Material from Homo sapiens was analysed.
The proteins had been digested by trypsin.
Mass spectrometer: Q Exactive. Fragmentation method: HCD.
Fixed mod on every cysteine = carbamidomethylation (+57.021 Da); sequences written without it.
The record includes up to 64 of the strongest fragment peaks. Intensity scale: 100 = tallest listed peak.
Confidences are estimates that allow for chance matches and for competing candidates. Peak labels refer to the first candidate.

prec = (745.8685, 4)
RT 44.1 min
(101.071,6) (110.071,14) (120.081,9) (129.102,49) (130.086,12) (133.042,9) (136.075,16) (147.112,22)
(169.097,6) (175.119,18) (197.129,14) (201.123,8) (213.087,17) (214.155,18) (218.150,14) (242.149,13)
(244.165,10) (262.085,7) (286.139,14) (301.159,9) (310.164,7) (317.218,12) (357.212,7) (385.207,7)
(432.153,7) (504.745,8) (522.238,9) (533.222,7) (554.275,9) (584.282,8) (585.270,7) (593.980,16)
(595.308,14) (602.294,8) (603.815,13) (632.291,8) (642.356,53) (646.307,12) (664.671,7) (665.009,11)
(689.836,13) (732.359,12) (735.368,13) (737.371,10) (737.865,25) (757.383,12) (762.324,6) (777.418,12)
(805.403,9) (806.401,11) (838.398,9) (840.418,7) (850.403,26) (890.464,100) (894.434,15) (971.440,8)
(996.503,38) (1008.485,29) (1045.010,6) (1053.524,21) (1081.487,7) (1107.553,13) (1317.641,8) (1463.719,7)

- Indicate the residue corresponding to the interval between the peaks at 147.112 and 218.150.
  Delta = 71.038; match: alanine (A) (residue mass 71.037).

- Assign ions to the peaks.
  147.112  y1 +K
218.150  y2 +A
317.218  y3 +V
595.308  y5 +YD
777.418  y13++
890.464  y15++ +PE
593.980  y15+++
996.503  y17++ +PD
664.671  y17+++
1053.524  y18++ +N
242.149  b2 +QL
602.294  b5 +VNM(ox)
762.324  b6 +C
850.403  b21+++
129.102  y1-H2O
130.086  y1-NH3
201.123  y2-NH3
840.418  y7-NH3
1045.010  y18-NH3++
584.282  b5-H2O
585.270  b5-NH3
971.440  b8-H2O
101.071  a1
214.155  a2
213.087  PD internal
262.085  NM(ox) internal
286.139  DVA internal
133.042  immonium C(cam)
136.075  immonium Y
665.009  y17+++ M+1

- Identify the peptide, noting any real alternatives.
  1) QLVNM(ox)CINPDPEKRPDVTYVYDVAK [99%]

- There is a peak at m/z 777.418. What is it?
  The peak at m/z 777.418 is y13++: the last 13 residues (KRPDVTYVYDVAK), charge 2+.

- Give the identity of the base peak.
  m/z 890.464 is identified as y15++, representing the last 15 residues (PEKRPDVTYVYDVAK), charge 2+.

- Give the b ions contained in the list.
  b2, b5, b6 and b21.

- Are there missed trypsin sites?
  1, after K13.